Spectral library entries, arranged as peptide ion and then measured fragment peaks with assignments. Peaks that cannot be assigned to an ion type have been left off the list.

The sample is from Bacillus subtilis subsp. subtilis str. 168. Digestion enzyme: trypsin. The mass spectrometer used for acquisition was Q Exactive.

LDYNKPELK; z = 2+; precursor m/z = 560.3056
129.102 60 y1-H2O
130.086 30 y1-NH3
136.076 100 Y immonium
147.113 51 y1
201.124 30 a2
209.091 2 internal PE-H2O
226.156 3 internal KP
227.102 9 internal PE
229.119 30 b2
242.185 5 y2-H2O
243.144 10 internal NK
251.103 16 internal DY-CO
260.197 45 y2
278.113 9 internal YN
279.097 10 internal DY
340.189 14 internal PEL
389.238 3 y3
468.279 8 y4-H2O
486.292 57 y4
596.372 4 y5-H2O
614.384 10 y5
711.398 2 y6-NH3
728.431 17 y6
860.408 6 b7
874.465 3 y7-NH3
891.494 50 y7
1006.524 35 y8
Match probability: 99%

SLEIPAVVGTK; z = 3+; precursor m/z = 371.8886
102.056 5 E immonium
129.103 39 y1-H2O
130.087 34 y1-NH3
131.081 7 internal GT-CO
141.102 10 internal PA-CO
147.113 58 y1
157.098 5 internal VG
159.077 9 internal GT
169.098 27 internal PA
171.149 10 internal VV-CO
173.129 100 a2
199.144 8 internal VV
201.124 61 b2
215.140 32 internal LE-CO
230.150 10 y2-H2O
243.134 9 internal LE
248.162 24 y2
268.165 14 internal PAV
282.182 8 internal IPA
287.171 13 y3-H2O
305.182 87 y3
327.202 5 y7-H2O^2+
330.166 87 b3
336.208 8 y7^2+
386.240 10 y4-H2O
404.252 64 y4
415.255 3 a4
443.250 19 b4
503.321 20 y5
574.356 9 y6
671.408 8 y7
Match probability: 99%

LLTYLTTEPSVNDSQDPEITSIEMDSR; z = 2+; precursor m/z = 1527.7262
136.077 5 Y immonium
175.120 7 y1
185.093 4 internal PS
197.128 4 internal LT-H2O
199.181 5 a2
215.139 6 internal LT
227.175 11 b2
237.125 8 internal TY-CO
249.159 3 internal YL-CO
262.151 61 y2
265.119 12 internal TY
277.157 6 internal YL
310.212 22 b3-H2O
314.135 4 internal EPS
328.224 20 b3
360.192 14 internal LTY-H2O
377.178 11 y3
378.203 21 internal LTY
463.293 6 a4
473.276 14 b4-H2O
479.252 5 internal TYLT
491.288 20 b4
508.220 15 y4
576.376 4 a5
586.362 5 b5-H2O
604.373 13 b5
637.262 29 y5
641.350 4 internal PEITSI
687.409 6 b6-H2O
750.346 7 y6
788.454 7 b7-H2O
837.374 21 y7
917.498 14 b8-H2O
938.423 38 y8
1051.508 5 y9
1277.607 100 y11
1392.621 7 y12
1607.730 10 y14
1722.725 5 y15
1836.770 8 y16
2119.965 15 y19
Match probability: 99%

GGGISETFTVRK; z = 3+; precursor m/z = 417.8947
102.056 22 E immonium
112.087 17 R-NH3 immonium
115.051 65 b2
120.081 80 F immonium
129.102 100 y1-H2O
172.072 18 b3
402.282 19 y3
503.328 68 y4
650.395 45 y5
751.444 81 y6
967.525 29 y8
Match probability: 99%